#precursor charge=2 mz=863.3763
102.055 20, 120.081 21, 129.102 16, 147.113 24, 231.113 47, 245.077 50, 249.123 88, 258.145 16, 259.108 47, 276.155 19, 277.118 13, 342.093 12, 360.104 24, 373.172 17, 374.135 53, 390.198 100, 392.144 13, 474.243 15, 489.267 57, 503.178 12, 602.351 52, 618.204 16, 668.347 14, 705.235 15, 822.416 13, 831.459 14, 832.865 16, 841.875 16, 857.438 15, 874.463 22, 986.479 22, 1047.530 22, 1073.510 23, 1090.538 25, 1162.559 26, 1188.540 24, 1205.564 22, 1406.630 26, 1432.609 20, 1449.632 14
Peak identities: y1 = 147.11, y2 = 276.16, y3 = 390.20, y4 = 489.27, y5 = 602.35, y7 = 874.46, y9 = 1090.54, y10 = 1205.56, y12 = 1449.63, b2 = 277.12, b3 = 392.14, y1-H2O = 129.10, y2-H2O = 258.15, y3-NH3 = 373.17, y7-NH3 = 857.44, y8-NH3 = 986.48, y9-NH3 = 1073.51, y10-NH3 = 1188.54, b2-H2O = 259.11, b3-H2O = 374.14, b4-H2O = 503.18, b5-H2O = 618.20, b6-H2O = 705.24, a1 = 102.06, a2 = 249.12, internal DE = 245.08, internal DED-H2O = 342.09, internal DED = 360.10, Imm-F = 120.08
Candidate: EFDEDSEDR[Deamidated]LVNEK - 99%
Mods: citrullination on R9
Calculated monoisotopic mass: 1724.7377 Da
Bond coverage: 10 of 13
From protein: Septin-9 (SEPTIN9, Q9UHD8)
Position in protein: 477-490
Taxon: Homo sapiens
Order taken from the database: E1-F2, S6-E7, D8-R9

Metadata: Biological source: Homo sapiens. Recorded for this sample: material: saliva; clinical group: healthy; fraction: 5. Digest: trypsin. Fragmentation | HCD.